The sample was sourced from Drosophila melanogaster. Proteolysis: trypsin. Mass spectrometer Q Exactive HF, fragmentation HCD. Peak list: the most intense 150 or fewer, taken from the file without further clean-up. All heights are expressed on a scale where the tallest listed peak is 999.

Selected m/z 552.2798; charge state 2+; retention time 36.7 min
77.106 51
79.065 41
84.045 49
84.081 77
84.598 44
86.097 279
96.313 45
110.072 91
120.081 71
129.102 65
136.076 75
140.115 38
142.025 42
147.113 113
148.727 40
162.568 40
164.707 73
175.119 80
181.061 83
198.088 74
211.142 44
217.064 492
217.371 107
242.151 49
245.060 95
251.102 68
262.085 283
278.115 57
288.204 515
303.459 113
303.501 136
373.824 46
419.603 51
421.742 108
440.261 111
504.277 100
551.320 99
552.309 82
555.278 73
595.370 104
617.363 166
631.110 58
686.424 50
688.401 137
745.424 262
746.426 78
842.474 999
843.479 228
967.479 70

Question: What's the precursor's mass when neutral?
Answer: By the relation M = (m/z − 1.00728) × 2, M is 1102.545 Da.

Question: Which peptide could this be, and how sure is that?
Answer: M(+15.99)NPGALTDLR - high, 99%

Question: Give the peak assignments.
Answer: 842.474 y8+, 288.204 y2+, 262.085 b2+, 86.097 Imm-L/I, 745.424 y7+, 843.479 y8+ 13C, 617.363 y5+, 688.401 y6+, 421.742 y8++, 504.277 y4+, 245.060 b2-NH3+, 175.119 y1+, 746.426 y7+ 13C, 198.088 b2-CH4SO+, 555.278 internal-PGALTD, 242.151 internal-GAL

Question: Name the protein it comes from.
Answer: Endoribonuclease Dcr-2 (Dcr-2, A1ZAW0), residues 1494 to 1503; the same sequence is also encoded elsewhere (other genes: 1).

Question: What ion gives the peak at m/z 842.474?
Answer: The peak at m/z 842.474 comes from y8+, that is, the last 8 residues (PGALTDLR), charge 1+.

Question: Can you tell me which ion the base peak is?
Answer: Assignment for m/z 842.474: y8+, i.e. the last 8 residues (PGALTDLR), charge 1+.

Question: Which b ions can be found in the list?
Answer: b2.